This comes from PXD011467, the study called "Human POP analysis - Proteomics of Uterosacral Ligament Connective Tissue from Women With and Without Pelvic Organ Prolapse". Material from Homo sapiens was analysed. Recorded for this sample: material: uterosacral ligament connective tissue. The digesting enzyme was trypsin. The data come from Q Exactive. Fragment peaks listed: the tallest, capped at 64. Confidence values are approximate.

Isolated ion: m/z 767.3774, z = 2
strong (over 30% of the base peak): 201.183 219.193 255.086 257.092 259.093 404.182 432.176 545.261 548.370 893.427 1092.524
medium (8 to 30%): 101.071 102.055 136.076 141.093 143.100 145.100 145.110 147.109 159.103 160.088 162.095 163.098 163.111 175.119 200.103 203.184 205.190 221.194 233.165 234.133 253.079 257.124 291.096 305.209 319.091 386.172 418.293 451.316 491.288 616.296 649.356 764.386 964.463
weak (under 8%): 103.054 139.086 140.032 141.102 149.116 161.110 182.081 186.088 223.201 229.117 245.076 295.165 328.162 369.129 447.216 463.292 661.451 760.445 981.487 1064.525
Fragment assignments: 182.081 -> y_1, 295.165 -> y_2, 491.288 -> b_1, 649.356 -> b_3, 764.386 -> b_4, 893.427 -> b_5, 964.463 -> b_6, 1092.524 -> b_7, 463.292 -> a_1, 1064.525 -> a_7, 101.071 -> immonium Q, 102.055 -> immonium E, 136.076 -> immonium Y, 305.209 -> tag ion
Assignment: [iTRAQ8plex]-WGTDEAQFIY, probability 0.99
PTMs: an iTRAQ 8-plex tag on the N-terminus
Cleavages seen: 8 of 9
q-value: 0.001
From protein: Annexin A6 (ANXA6, P08133)
Residues: 192-201
Organism: Homo sapiens
Observed mass: 1532.740 Da
Order not shown by the fragments: G2-T3